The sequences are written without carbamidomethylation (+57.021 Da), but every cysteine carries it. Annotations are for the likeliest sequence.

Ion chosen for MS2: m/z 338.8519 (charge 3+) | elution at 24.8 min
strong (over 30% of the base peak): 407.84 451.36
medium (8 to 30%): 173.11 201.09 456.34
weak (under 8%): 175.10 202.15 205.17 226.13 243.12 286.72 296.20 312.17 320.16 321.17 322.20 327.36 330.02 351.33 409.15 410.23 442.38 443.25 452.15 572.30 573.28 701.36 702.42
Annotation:
451.36 → y7^2
407.84 → y6^2
201.09 → b2
173.11 → a2
409.15 → y3
572.30 → y4
701.36 → y5
442.38 → y7-H2O^2
351.33 → y5^2
286.72 → y4^2
573.28 → y4 isotope
702.42 → y5 isotope
410.23 → y3 isotope
Sequences that fit:
  ISIEYPHR, probability 99%
Theoretical neutral mass: 1013.5294 Da | Precursor mass error: +4.4 ppm | Intensity explained: 85% | Bond coverage: 5 of 7 | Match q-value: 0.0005 | Protein match: Glycerol-3-phosphate dehydrogenase 2 (glpD2, P9WN79) | Protein positions: 508-515 | Species: Mycobacterium tuberculosis | Neutral mass: 1013.534 Da

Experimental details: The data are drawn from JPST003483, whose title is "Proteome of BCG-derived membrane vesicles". Sample species: Mycobacterium tuberculosis variant bovis BCG. Sample conditions: strain: BCG; material: membrane vesicles; extract: SDS-PAGE in-gel tryptic digest. Peptides were generated by digestion with trypsin. MS used: LTQ Orbitrap Velos Pro. The fragment scans are low resolution (about ±0.5 m/z).